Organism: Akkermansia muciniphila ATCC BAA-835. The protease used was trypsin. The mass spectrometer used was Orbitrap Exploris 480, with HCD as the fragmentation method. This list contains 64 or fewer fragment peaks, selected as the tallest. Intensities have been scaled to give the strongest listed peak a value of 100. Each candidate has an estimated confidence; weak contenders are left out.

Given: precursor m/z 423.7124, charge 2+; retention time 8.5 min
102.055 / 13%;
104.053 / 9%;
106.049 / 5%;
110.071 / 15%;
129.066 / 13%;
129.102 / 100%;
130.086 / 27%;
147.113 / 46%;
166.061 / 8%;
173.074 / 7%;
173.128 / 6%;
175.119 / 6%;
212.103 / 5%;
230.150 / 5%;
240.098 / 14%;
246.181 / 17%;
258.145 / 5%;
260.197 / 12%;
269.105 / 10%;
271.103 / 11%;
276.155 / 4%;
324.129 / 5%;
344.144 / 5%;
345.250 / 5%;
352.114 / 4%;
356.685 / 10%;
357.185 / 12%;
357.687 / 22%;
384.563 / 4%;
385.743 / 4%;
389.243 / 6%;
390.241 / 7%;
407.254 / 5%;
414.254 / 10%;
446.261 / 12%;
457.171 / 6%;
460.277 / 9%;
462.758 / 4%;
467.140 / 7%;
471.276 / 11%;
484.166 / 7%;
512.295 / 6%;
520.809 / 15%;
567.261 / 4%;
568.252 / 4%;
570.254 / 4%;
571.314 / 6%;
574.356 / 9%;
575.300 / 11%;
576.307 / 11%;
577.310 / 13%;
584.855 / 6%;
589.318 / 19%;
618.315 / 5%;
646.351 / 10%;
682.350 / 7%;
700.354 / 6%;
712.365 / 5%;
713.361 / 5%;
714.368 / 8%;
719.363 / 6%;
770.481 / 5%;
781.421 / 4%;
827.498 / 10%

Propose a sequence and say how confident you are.
- EQEDVVK (confidence 99%)

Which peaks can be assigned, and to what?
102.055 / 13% a1;
104.053 / 9% ?;
106.049 / 5% ?;
110.071 / 15% ?;
129.066 / 13% ?;
129.102 / 100% y1-18;
130.086 / 27% y1-17;
147.113 / 46% y1;
166.061 / 8% ?;
173.074 / 7% ?;
173.128 / 6% ?;
175.119 / 6% ?;
212.103 / 5% ?;
230.150 / 5% ?;
240.098 / 14% b2-18;
246.181 / 17% y2;
258.145 / 5% ?;
260.197 / 12% ?;
269.105 / 10% ?;
271.103 / 11% ?;
276.155 / 4% ?;
324.129 / 5% ?;
344.144 / 5% EDV internal;
345.250 / 5% y3;
352.114 / 4% ?;
356.685 / 10% ?;
357.185 / 12% ?;
357.687 / 22% ?;
384.563 / 4% ?;
385.743 / 4% ?;
389.243 / 6% ?;
390.241 / 7% ?;
407.254 / 5% ?;
414.254 / 10% ?;
446.261 / 12% ?;
457.171 / 6% ?;
460.277 / 9% y4;
462.758 / 4% ?;
467.140 / 7% ?;
471.276 / 11% ?;
484.166 / 7% b4-18;
512.295 / 6% ?;
520.809 / 15% ?;
567.261 / 4% ?;
568.252 / 4% ?;
570.254 / 4% ?;
571.314 / 6% y5-18;
574.356 / 9% ?;
575.300 / 11% ?;
576.307 / 11% ?;
577.310 / 13% ?;
584.855 / 6% ?;
589.318 / 19% y5;
618.315 / 5% ?;
646.351 / 10% ?;
682.350 / 7% ?;
700.354 / 6% y6-17;
712.365 / 5% ?;
713.361 / 5% ?;
714.368 / 8% ?;
719.363 / 6% ?;
770.481 / 5% ?;
781.421 / 4% ?;
827.498 / 10% ?
Likely interfering peptide: TKVNGPVKGELK, charge 3, m/z 423.92; its peaks: b2 230.15, y2 260.20, y3 389.24, y4 446.26, y5 574.36, y7 770.48, y8 827.50